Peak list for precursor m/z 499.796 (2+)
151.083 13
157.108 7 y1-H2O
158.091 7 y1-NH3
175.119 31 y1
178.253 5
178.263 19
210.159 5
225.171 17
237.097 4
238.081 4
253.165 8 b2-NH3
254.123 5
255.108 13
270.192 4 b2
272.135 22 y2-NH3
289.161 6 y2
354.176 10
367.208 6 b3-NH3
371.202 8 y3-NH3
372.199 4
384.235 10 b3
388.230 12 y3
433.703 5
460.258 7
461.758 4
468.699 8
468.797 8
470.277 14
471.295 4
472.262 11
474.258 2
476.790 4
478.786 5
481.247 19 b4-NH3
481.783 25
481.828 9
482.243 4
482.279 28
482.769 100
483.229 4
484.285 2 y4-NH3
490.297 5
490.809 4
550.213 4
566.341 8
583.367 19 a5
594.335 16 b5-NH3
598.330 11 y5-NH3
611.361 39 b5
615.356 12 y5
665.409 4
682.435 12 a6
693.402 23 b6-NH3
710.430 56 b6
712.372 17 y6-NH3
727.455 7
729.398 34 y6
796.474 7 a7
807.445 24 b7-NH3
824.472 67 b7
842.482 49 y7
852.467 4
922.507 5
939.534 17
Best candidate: RLNNIVNR
Confidence: 0.99
Chemical formula: C41H75N17O12
Calculated mass: 997.5781 Da
Share of listed intensity explained: 57%
Protein's organism: Homo sapiens
Order taken from the database: N4-I5

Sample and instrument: Sampled organism(s): Homo sapiens. The sample: material: brain tumor tissue; clinical group: medulloblastoma; extract: HLA class I immunoprecipitation (W6/32). The workflow contained no protease digestion step. Fragmentation by CID; spectra measured on Orbitrap Fusion Lumos.